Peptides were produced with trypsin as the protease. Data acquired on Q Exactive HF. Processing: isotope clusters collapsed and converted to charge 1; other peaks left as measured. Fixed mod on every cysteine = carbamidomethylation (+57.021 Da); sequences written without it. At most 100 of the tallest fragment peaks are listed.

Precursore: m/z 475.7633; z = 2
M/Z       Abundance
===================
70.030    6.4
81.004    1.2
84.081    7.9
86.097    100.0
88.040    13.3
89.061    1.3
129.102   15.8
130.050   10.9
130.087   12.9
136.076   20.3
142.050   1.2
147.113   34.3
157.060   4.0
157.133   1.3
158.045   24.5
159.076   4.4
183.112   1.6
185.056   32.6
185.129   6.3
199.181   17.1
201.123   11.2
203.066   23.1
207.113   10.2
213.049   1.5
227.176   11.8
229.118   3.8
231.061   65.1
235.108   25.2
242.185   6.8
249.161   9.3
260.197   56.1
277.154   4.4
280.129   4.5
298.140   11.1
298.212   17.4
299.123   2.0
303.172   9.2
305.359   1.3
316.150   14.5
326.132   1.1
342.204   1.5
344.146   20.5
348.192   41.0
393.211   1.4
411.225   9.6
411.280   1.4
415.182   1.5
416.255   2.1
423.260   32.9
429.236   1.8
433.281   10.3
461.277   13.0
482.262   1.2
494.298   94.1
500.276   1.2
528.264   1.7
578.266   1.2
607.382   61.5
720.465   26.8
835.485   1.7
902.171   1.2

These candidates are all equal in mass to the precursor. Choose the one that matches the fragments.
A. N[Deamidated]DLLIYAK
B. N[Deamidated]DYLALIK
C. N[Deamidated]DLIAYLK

Choice C, N[Deamidated]DLIAYLK.

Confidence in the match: confident, 99%
Fragment annotation: 84.081 K-17 immonium, 86.097 L/I immonium, 88.040 a1, 129.102 y1-18, 130.087 y1-17, 136.076 Y immonium, 147.113 y1, 157.133 int(IA-28), 185.129 int(IA), 199.181 int(LI-28), 201.123 int(DL-28), 203.066 a2, 207.113 int(AY-28), 213.049 b2-18, 227.176 int(LI), 229.118 int(DL), 231.061 b2, 235.108 int(AY), 242.185 y2-18, 249.161 int(YL-28), 260.197 y2, 277.154 int(YL), 298.212 int(LIA), 316.150 a3, 326.132 b3-18, 342.204 int(DLI), 344.146 b3, 348.192 int(IAY), 423.260 y3, 461.277 int(LIAY), 494.298 y4, 528.264 b5, 607.382 y5, 720.465 y6, 835.485 y7